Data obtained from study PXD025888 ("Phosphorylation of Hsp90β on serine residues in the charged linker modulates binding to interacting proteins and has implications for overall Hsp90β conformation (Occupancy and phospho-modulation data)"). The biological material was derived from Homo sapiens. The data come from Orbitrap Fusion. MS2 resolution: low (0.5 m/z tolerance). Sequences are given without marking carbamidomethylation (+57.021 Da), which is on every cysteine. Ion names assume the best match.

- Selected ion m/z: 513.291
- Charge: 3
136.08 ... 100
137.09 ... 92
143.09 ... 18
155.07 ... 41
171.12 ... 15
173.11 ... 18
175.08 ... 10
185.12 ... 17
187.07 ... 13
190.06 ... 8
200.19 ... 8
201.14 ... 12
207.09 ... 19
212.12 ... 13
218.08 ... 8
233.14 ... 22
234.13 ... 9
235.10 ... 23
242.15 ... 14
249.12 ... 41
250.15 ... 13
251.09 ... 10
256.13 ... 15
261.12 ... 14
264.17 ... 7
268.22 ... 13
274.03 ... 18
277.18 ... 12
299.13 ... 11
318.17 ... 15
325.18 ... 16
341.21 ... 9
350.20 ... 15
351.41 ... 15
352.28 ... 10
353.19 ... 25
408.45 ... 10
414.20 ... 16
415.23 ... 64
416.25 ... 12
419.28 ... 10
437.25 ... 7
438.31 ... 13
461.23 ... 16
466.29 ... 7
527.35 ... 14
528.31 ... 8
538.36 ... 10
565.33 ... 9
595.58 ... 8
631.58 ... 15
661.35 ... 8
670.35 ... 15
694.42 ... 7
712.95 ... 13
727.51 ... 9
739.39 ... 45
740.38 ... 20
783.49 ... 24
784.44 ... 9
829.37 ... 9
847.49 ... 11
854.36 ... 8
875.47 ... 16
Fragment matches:
ion	m/z
immonium Y	136.08
y3	415.23
y6	739.39
y1	155.07
a2	249.12
y6 isotope	740.38
y7	875.47
y2	318.17
y11++	631.58
y12++	712.95
y7++	438.31
b2	277.18
y3 isotope	416.25
y9++	538.36
y4	528.31
Interpretation: IYADSLK(+8.01)PNIPYK(+8.01)
Chance of being right: 99%
Modified residues: a heavy SILAC label on K7 and a heavy SILAC label on K13; Theoretical neutral mass: 1536.8523 Da; Intensity explained: 38%; Organism: Homo sapiens; Residues the ladder does not order: A3-D4, S5-L6, P8-N9